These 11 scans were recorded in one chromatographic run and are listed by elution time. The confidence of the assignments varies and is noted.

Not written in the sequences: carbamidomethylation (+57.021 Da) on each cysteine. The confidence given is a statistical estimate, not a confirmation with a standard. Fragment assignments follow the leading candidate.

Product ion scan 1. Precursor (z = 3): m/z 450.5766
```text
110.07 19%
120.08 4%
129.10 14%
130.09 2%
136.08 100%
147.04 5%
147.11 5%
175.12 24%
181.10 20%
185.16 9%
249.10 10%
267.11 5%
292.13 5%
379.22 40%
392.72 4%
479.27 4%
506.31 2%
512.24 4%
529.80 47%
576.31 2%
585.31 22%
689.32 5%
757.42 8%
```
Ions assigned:
y1 175.12
y6 757.42
y6^2+ 379.22
y8^2+ 479.27
y9^2+ 529.80
b2 292.13
y10-NH3^2+ 585.31
imm. Y 136.08
Peptide: YQTTVPETVRR
Conf.: 90%
Not ruled out: n/a
Precursor mass error: -1.4 ppm; Explained intensity: 69%; Bonds covered: 4 of 10; Precursor neutral mass: 1348.708 Da; Residues whose order the peaks leave open: Y1-Q2, T4-V5, P6-R10

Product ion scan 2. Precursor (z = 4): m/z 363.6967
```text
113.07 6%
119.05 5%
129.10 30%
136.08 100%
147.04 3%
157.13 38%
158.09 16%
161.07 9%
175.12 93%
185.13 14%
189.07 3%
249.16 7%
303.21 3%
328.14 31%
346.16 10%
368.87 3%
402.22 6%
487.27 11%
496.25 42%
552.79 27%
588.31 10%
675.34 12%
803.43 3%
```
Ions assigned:
y1 175.12
y2 303.21
y5 675.34
y6 803.43
y6^2+ 402.22
y8^2+ 496.25
y9^2+ 552.79
y9^3+ 368.87
y10^2+ 588.31
y1-NH3 158.09
a2 249.16
internal LA-CO 157.13
internal GM-CO 161.07
internal LA 185.13
internal GM 189.07
imm. Y 136.08
Peptide: YLALGMKNEEKR
Conf.: 85%
Not ruled out: YIALGMKNEEKR 10%
Leucine and isoleucine cannot be told apart here.
Precursor mass error: -1.7 ppm; Explained intensity: 80%; Bonds covered: 7 of 11; Precursor neutral mass: 1450.758 Da; Residues whose order the peaks leave open: Y1-L2, G5-M6, N8-E10

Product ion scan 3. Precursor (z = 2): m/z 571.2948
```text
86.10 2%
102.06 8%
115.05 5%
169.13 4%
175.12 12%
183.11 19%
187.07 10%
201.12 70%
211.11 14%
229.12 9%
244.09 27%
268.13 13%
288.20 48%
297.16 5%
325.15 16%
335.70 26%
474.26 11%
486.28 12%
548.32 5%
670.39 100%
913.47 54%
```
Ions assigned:
y1 175.12
y2 288.20
y4 474.26
y6 670.39
y6^2+ 335.70
y9 913.47
b2 229.12
b2-H2O 211.11
b3-H2O 268.13
b4-H2O 325.15
a1 102.06
a2 201.12
internal GG 115.05
internal GE 187.07
internal GGE 244.09
imm. L/I 86.10
Peptide: EVGGEPVADLR
Conf.: 99%
Not ruled out: n/a
Precursor mass error: -2.1 ppm; Explained intensity: 90%; Bonds covered: 5 of 10; Precursor neutral mass: 1140.575 Da; Residues whose order the peaks leave open: E1-V2, G3-E5, P6-V7, A8-D9

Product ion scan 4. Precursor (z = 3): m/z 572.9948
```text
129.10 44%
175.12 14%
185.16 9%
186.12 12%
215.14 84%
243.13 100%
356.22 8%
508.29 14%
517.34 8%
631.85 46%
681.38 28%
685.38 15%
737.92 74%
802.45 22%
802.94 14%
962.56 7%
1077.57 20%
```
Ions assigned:
y4 517.34
y9 962.56
y10 1077.57
y12^2+ 631.85
y13^2+ 681.38
y14^2+ 737.92
y15^2+ 802.45
b2 243.13
b3 356.22
y1-H2O 129.10
a2 215.14
internal GK 186.12
Peptide: IELVGKDGSTTVLKEK
Conf.: 90%
Not ruled out: n/a
Precursor mass error: -2.5 ppm; Explained intensity: 87%; Bonds covered: 7 of 15; Precursor neutral mass: 1715.963 Da; Residues whose order the peaks leave open: G5-K6, G8-V12, L13-K16

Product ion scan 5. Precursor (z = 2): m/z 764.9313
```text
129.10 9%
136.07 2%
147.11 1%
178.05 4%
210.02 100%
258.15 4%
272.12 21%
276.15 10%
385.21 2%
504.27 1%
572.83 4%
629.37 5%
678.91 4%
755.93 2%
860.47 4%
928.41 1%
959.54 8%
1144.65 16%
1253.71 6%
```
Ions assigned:
y1 147.11
y2 276.15
y4 504.27
y7 860.47
y8 959.54
y10 1144.65
y10^2+ 572.83
y11^2+ 629.37
y12^2+ 678.91
b3 272.12
b4 385.21
b12 1253.71
y1-H2O 129.10
y2-H2O 258.15
p-H2O^2+ 755.93
Peptide: GDVIGKVEVKLDEK
Conf.: 99%
Not ruled out: n/a
Precursor mass error: -1.8 ppm; Explained intensity: 48%; Bonds covered: 8 of 13; Precursor neutral mass: 1527.848 Da; Residues whose order the peaks leave open: G1-D2, G5-K6, E8-K10, L11-D12

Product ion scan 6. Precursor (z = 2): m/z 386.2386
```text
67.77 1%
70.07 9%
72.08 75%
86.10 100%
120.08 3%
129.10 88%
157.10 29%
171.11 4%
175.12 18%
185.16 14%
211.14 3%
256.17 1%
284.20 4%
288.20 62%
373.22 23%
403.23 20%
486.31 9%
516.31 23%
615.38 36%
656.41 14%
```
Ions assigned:
y1 175.12
y2 288.20
y3 403.23
y4 516.31
y5 615.38
b2 157.10
b3 256.17
a2 129.10
imm. V 72.08
imm. L/I 86.10
Peptide: GVVLDLR
Conf.: 45%
Not ruled out: GVVIDLR 45%; GVVIDIR 5%
Leucine and isoleucine cannot be told apart here.
Precursor neutral mass: 770.463 Da

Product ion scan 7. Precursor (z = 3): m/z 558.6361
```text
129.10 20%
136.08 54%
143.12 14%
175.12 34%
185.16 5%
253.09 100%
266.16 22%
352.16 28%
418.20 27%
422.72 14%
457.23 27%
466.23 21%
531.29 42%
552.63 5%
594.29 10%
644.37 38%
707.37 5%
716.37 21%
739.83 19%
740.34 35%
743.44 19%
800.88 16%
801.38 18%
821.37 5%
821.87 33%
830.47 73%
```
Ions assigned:
y1 175.12
y4 418.20
y5 531.29
y6 644.37
y7 743.44
y8 830.47
b2 253.09
b3 352.16
b5 594.29
b6 707.37
b7^2+ 422.72
b8^2+ 466.23
b8-H2O^2+ 457.23
p-H2O^3+ 552.63
Peptide: DHVLELHSVLLGGER
Conf.: 99%
Not ruled out: n/a
Precursor mass error: -1.9 ppm; Explained intensity: 63%; Bonds covered: 10 of 14; Precursor neutral mass: 1672.886 Da; Residues whose order the peaks leave open: D1-H2, L4-E5, G12-E14

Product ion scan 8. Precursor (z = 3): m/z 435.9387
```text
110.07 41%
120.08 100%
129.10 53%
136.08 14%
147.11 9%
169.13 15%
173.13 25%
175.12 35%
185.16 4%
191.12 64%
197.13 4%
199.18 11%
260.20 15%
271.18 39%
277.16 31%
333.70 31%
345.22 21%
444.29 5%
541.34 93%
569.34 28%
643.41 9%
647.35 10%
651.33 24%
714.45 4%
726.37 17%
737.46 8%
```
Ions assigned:
y1 175.12
y3 345.22
y4 444.29
y5 541.34
y5^2+ 271.18
y7 737.46
b5 569.34
b6^2+ 333.70
Peptide: ALRDLPVPVLGR
Conf.: 99%
Not ruled out: n/a
Precursor mass error: +1.1 ppm; Explained intensity: 37%; Bonds covered: 6 of 11; Precursor neutral mass: 1304.794 Da; Residues whose order the peaks leave open: A1-L5, L10-G11

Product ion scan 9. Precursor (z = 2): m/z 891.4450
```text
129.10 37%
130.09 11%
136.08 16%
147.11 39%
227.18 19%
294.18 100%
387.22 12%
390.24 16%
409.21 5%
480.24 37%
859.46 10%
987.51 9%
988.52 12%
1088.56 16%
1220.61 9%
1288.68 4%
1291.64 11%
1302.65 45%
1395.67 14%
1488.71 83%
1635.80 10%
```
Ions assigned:
y1 147.11
y2 294.18
y3 409.21
y4 480.24
y13 1395.67
b3 387.22
b7 859.46
b12 1302.65
b14 1488.71
b15 1635.80
y1-H2O 129.10
y1-NH3 130.09
Peptide: VMRPFVEGSIADADFK
Conf.: 90%
Not ruled out: n/a
Precursor mass error: -3.6 ppm; Explained intensity: 78%; Bonds covered: 6 of 15; Precursor neutral mass: 1780.875 Da; Residues whose order the peaks leave open: V1-R3, P4-E7, G8-D12

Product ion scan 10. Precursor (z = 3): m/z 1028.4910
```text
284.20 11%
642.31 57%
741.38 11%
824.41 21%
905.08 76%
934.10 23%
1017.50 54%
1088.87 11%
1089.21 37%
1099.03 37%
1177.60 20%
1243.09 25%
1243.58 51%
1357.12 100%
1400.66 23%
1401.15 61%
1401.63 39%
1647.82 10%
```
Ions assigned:
y5 642.31
y6 741.38
y9 1177.60
y14 1647.82
y14^2+ 824.41
y18^2+ 1017.50
y19^2+ 1099.03
y21^2+ 1243.09
y23^2+ 1357.12
y24^2+ 1400.66
y24^3+ 934.10
b3 284.20
y21^2+ 13C 1243.58
y24^2+ 13C 1401.15
Peptide: IAVSPMCQYSAIDGLANDWHLVHLGCR
Conf.: 90%
Not ruled out: n/a
Precursor mass error: -2.1 ppm; Explained intensity: 76%; Bonds covered: 9 of 26; Precursor neutral mass: 3082.451 Da; Residues whose order the peaks leave open: I1-V3, P5-M6, C7-Q8, S10-D13, G14-D18, W19-L21, H23-R27

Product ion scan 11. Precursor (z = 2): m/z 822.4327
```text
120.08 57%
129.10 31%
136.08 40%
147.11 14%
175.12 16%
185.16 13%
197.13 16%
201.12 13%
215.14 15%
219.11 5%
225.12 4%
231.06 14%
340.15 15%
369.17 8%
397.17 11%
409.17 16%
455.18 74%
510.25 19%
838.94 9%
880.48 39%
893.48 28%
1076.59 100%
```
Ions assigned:
y1 147.11
y8 880.48
y10 1076.59
b2 225.12
b3 340.15
b4 455.18
y1-H2O 129.10
a2 197.13
internal SL 201.12
internal DD 231.06
imm. Y 136.08
Peptide: [-17.0265]-QLDDLPVSLAALYDK
Conf.: 90%
Not ruled out: n/a
Precursor mass error: +3.3 ppm; Explained intensity: 65%; Bonds covered: 6 of 14; Precursor neutral mass: 1642.851 Da; Residues whose order the peaks leave open: Q1-L2, P6-V7, S8-D14

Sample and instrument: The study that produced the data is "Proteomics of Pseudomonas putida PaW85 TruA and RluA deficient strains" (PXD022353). In terms of species, the sample is from Pseudomonas putida KT2440. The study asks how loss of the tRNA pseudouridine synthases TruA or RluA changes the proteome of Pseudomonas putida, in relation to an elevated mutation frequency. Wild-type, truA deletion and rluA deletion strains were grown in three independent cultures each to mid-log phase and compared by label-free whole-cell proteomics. Experimental condition: strain: PaW85 (KT2440 isogenic); material: whole cells; genotype: rluA deletion; medium: M9 glucose + casamino acids; time: mid-log phase. Digestion: trypsin. The experiment used LTQ Orbitrap XL as its mass spectrometer.